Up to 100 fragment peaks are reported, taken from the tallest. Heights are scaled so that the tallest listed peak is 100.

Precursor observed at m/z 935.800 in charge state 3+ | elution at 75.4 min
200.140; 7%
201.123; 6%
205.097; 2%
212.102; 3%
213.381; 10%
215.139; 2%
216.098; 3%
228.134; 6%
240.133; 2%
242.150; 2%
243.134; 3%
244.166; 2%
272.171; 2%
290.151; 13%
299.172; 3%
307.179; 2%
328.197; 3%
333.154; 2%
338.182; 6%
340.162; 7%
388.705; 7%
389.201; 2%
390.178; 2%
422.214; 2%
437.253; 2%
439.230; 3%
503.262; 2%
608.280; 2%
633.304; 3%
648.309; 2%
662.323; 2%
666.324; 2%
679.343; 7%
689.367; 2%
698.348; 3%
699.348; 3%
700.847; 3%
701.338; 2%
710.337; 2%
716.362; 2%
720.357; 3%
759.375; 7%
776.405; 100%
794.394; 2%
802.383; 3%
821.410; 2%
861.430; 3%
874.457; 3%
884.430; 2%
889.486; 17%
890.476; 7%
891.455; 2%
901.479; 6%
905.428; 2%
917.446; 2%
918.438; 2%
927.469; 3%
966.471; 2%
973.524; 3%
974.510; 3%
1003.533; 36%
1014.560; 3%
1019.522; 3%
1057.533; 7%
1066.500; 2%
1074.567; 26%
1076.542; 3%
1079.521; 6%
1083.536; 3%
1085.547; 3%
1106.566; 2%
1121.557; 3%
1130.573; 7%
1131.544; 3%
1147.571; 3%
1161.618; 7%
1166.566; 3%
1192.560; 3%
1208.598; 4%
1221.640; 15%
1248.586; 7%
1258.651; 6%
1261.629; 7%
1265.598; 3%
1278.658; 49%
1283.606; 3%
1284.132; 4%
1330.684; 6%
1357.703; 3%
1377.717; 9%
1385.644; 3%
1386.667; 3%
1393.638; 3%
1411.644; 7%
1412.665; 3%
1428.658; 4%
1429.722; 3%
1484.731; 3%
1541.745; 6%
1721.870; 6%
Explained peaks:
338.182 y2 +YR
437.253 y3 +V
679.343 y5 +NQ
776.405 y6 +P
388.705 y6++
889.486 y7 +L
1003.533 y8 +N
1074.567 y9 +A
1221.640 y10 +F
1278.658 y11 +G
1377.717 y12 +V
689.367 y12++
1079.521 b9
1265.598 b11 +EG
633.304 b11++
1428.658 b12 +Y
662.323 y5-NH3
759.375 y6-NH3
1057.533 y9-NH3
1261.629 y11-NH3
1248.586 b11-NH3
1411.644 b12-NH3
200.140 internal-NL-CO
205.097 internal-GF
212.102 internal-PN
215.139 internal-EL-CO
228.134 internal-NL
243.134 internal-EL
299.172 internal-ANL
333.154 internal-FAN
340.162 internal-PNQ
390.178 internal-GFAN
439.230 internal-NLPN
Peptide matches:
#1 KYGDTTK(+43.01)ELEGYVGFANLPNQVYR (75%)
#2 K(+43.01)YGDTTKELEGYVGFANLPNQVYR (15%)
The peaks do not settle the modification site.

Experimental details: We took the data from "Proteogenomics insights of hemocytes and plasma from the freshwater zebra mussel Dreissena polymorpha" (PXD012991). The sample material stems from Dreissena polymorpha. Digestion: trypsin. Acquisition was done on Q Exactive.